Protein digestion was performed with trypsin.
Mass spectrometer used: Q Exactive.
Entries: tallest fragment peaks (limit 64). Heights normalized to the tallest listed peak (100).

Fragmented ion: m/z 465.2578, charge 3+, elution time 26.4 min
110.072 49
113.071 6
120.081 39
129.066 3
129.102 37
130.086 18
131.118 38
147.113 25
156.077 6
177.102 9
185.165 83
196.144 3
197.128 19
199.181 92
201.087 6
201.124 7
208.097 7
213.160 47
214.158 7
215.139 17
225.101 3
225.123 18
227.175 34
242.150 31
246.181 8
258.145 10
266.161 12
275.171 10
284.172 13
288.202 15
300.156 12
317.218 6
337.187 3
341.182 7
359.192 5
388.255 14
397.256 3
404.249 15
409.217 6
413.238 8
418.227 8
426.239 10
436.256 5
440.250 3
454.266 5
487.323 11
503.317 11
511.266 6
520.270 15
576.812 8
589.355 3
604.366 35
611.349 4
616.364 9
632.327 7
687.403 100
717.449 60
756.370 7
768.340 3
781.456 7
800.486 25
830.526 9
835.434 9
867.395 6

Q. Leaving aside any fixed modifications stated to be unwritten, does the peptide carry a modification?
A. No, nothing to report.

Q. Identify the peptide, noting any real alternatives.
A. {"LQLGFSHDIVHK": "99%"}

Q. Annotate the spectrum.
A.
m/z 110.07: immonium H
m/z 120.08: immonium F
m/z 129.10: y1-H2O
m/z 130.09: y1-NH3
m/z 147.11: y1
m/z 214.16: a2
m/z 225.12: b2-NH3
m/z 242.15: b2
m/z 266.16: y2-H2O
m/z 284.17: y2
m/z 409.22: y7-H2O^2
m/z 418.23: y7^2
m/z 511.27: y9-H2O^2
m/z 520.27: y9^2
m/z 576.81: y10^2
m/z 611.35: y5
m/z 632.33: y11-NH3^2
Likely co-fragmented peptide: VLITVSAVK, charge 2, m/z 465.30; its peaks: b2 213.16, y2 246.18, y3 317.22, y4 404.25, y5 503.32, y6 604.37, y7 717.45